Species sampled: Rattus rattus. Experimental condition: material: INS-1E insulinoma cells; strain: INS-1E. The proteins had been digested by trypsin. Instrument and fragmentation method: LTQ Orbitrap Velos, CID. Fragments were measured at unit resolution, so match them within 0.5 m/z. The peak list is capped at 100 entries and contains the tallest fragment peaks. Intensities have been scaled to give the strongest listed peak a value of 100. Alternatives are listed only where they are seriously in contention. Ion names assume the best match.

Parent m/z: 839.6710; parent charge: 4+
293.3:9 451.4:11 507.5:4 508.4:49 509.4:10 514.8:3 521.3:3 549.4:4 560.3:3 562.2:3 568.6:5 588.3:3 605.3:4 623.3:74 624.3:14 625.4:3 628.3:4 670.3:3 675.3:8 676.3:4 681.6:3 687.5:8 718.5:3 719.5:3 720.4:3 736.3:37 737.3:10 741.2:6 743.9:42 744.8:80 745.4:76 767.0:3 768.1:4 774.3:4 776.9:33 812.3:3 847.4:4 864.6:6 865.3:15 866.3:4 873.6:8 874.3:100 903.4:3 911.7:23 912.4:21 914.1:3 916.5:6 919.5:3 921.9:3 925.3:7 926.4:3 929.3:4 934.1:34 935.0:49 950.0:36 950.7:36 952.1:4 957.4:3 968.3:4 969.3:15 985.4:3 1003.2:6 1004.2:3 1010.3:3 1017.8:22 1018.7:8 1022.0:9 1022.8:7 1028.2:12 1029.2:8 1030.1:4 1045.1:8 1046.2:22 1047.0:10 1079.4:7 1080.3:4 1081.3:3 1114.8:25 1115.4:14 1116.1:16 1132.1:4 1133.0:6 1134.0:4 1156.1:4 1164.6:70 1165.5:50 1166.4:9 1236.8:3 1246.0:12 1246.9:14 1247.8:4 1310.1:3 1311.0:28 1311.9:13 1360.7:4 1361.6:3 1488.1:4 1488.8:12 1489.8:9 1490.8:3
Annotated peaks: 451.4 y1, 508.4 y2, 623.3 y3, 736.3 y4, 865.3 y5, 1028.2 y6, 935.0 y14(2+), 968.3 b6, 1488.8 b10, 744.8 b10(2+), 1022.0 b15(2+), 1114.8 b17(2+), 743.9 b17(3+), 1164.6 b18(2+), 776.9 b18(3+), 1246.0 b19(2+), 1311.0 b20(2+), 874.3 b20(3+), 911.7 b21(3+), 950.0 b22(3+), 969.3 b23(3+), 847.4 y5-H2O, 509.4 y2 M+1, 624.3 y3 M+1, 737.3 y4 M+1, 866.3 y5 M+1, 1029.2 y6 M+1, 1489.8 b10 M+1
Ranking: {"[iTRAQ8plex]-RGFGFVEFEDPRDADDAVYELDGK[iTRAQ8plex]": "secure, 99%"}
Mods: an iTRAQ 8-plex tag on the N-terminus and an iTRAQ 8-plex tag on K24
Calculated monoisotopic mass: 3354.6618 Da
Error: -2.1 ppm
Matched intensity: 58%
Neutral mass: 3354.655 Da
Order not fixed by the main ion series: R1-V6, E7-D10, P11-D15, D16-A17